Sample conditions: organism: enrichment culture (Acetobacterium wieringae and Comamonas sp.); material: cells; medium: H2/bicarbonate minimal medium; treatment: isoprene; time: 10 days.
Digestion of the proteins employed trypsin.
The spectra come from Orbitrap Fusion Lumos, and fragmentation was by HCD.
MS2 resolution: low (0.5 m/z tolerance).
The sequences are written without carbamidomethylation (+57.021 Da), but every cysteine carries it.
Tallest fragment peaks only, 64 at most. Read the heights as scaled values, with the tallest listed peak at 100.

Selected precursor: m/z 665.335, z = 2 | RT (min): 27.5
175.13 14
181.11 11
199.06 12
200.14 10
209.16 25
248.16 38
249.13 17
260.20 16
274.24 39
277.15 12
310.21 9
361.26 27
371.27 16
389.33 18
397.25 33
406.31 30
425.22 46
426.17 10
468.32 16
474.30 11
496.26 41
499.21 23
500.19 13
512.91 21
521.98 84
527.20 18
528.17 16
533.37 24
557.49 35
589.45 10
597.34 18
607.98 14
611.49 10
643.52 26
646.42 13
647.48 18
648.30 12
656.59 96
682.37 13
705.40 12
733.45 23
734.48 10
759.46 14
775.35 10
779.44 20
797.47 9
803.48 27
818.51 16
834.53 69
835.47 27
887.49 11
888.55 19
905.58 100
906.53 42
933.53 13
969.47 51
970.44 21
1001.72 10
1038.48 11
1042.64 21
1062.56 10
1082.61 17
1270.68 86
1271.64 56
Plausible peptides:
* DTAHATSIGDLTK	near certain
Modified residues: none; Formula: C55H92N16O22; Calculated mass: 1328.6572 Da; Bond coverage: 10 of 12; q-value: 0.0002; Order taken from the database: G9-D10, T12-K13
Matched peaks:
175.13 14 unassigned
181.11 11 unassigned
199.06 12 b2-H2O+
200.14 10 unassigned
209.16 25 unassigned
248.16 38 y2+
249.13 17 unassigned
260.20 16 a3+
274.24 39 unassigned
277.15 12 unassigned
310.21 9 unassigned
361.26 27 y3+
371.27 16 unassigned
389.33 18 unassigned
397.25 33 a4+
406.31 30 unassigned
425.22 46 b4+
426.17 10 b4+ isotope
468.32 16 a5+
474.30 11 unassigned
496.26 41 b5+
499.21 23 unassigned
500.19 13 unassigned
512.91 21 unassigned
521.98 84 y10++
527.20 18 unassigned
528.17 16 unassigned
533.37 24 y5+
557.49 35 y11++
589.45 10 unassigned
597.34 18 b6+
607.98 14 y12++
611.49 10 unassigned
643.52 26 unassigned
646.42 13 y6+
647.48 18 unassigned
648.30 12 unassigned
656.59 96 precursor-H2O++
682.37 13 unassigned
705.40 12 unassigned
733.45 23 y7+
734.48 10 y7+ isotope
759.46 14 unassigned
775.35 10 unassigned
779.44 20 b8-H2O+
797.47 9 b8+
803.48 27 unassigned
818.51 16 unassigned
834.53 69 y8+
835.47 27 y8+ isotope
887.49 11 y9-H2O+
888.55 19 y9-NH3+
905.58 100 y9+
906.53 42 y9+ isotope
933.53 13 unassigned
969.47 51 b10+
970.44 21 b10+ isotope
1001.72 10 unassigned
1038.48 11 unassigned
1042.64 21 y10+
1062.56 10 unassigned
1082.61 17 b11+
1270.68 86 unassigned
1271.64 56 unassigned